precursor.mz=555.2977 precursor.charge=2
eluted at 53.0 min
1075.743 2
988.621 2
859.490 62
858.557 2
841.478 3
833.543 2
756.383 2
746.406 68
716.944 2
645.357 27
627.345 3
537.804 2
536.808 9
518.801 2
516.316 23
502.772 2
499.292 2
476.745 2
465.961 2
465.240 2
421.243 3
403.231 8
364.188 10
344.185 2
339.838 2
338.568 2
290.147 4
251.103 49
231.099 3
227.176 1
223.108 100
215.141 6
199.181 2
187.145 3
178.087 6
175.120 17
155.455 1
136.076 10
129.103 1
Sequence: SYLTELIDR (0.99)
Molecular formula: C49H80N12O17; Mass error: +4.0 ppm; Matched intensity: 91%; Bond coverage: 7 of 8; Order not shown by the fragments: S1-Y2
Ions assigned: {"y1": 175.12, "y2": 290.15, "y3": 403.23, "y4": 516.32, "y5": 645.36, "y6": 746.41, "y7": 859.49, "b2": 251.10, "b3": 364.19, "b4": 465.24, "y4-NH3": 499.29, "y5-H2O": 627.35, "y7-H2O": 841.48, "y7-H2O^2": 421.24, "y8-H2O^2": 502.77, "a2": 223.11, "LT-CO internal": 187.15, "LI-CO internal": 199.18, "LT internal": 215.14, "LI internal": 227.18, "TE internal": 231.10, "LTE internal": 344.19, "imm(Y)": 136.08}

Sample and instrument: The biological source of the sample is Homo sapiens. These are HCD spectra.